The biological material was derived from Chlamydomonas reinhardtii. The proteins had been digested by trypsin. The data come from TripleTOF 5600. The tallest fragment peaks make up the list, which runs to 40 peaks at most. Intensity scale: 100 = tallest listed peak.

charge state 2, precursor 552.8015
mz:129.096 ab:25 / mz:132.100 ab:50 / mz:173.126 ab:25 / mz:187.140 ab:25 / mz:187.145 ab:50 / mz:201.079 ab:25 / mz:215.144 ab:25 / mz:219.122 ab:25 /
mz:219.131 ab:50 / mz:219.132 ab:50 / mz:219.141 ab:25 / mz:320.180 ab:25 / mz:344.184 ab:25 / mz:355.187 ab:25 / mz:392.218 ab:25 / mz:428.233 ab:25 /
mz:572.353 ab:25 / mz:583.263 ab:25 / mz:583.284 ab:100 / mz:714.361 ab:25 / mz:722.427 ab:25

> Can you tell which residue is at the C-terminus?
L/I, that is, leucine or isoleucine.

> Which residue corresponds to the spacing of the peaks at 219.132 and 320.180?
Delta = 101.048; match: threonine (T) (residue mass 101.048).

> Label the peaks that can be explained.
132.100 (y1), 187.145 (a2), 219.132 (y2), 320.180 (y3), 583.263 (b6-18), 714.361 (b7)

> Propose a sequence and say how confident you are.
TLEAEGIATSL (0.99)

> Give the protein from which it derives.
Uncharacterized protein (CHLRE_14g630847v5, A8IUU3), residues 197 to 207.

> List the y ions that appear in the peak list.
y1, y2 and y3.